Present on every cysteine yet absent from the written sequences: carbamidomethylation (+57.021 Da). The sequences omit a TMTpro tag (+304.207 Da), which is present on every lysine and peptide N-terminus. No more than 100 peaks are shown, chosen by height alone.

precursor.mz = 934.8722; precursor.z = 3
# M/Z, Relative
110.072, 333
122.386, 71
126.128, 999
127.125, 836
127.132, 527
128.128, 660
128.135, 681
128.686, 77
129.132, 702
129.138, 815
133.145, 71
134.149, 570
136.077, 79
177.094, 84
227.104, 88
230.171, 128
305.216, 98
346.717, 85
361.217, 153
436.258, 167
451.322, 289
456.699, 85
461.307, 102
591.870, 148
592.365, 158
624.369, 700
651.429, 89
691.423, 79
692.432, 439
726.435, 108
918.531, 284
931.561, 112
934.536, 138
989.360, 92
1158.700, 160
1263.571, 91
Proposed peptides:
#1 GVYPPIQVHVTLGEEDLTVK	0.90
Elemental formula: C116[13C]14H210N26[15N]4O37 | Explained intensity: 77% | Neutral mass: 2801.595 Da | Order not shown by the fragments: G1-V2, P4-I6, Q7-V8, H9-V19
Peak labels: {"110.07": "immonium H", "126.13": "tag reporter", "127.13": "tag reporter", "127.13": "tag reporter", "128.13": "tag reporter", "128.14": "tag reporter", "129.13": "tag reporter", "129.14": "tag reporter", "133.15": "tag reporter", "134.15": "tag reporter", "136.08": "immonium Y", "305.22": "whole tag", "436.26": "int PPIQ", "451.32": "y1+", "461.31": "b2+", "624.37": "b3+", "931.56": "b6+", "1158.70": "b8+"}

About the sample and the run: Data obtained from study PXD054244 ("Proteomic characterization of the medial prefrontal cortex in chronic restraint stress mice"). Organism of origin: Mus musculus. Recorded for this sample: material: medial prefrontal cortex. The sample was digested using trypsin. Instrument used: Orbitrap Fusion Lumos.